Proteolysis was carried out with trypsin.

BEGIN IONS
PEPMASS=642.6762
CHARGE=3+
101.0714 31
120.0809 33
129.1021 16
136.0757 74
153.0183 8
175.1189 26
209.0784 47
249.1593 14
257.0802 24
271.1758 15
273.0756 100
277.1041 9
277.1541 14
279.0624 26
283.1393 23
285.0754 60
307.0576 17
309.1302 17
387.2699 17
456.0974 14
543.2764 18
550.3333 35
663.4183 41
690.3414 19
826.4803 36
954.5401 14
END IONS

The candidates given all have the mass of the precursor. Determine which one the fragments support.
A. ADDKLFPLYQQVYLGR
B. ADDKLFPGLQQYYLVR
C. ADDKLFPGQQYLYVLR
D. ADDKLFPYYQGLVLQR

C

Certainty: high
Ion assignments:
Imm-Q	101.0714
Imm-F	120.0809
Imm-Y	136.0757
y(1)	175.1189
int YL-CO	249.1593
y(2)-NH3	271.1758
int YL	277.1541
int PGQ	283.1393
y(3)	387.2699
b(5)	543.2764
y(4)	550.3333
y(5)	663.4183
b(6)	690.3414
y(6)	826.4803
y(7)	954.5401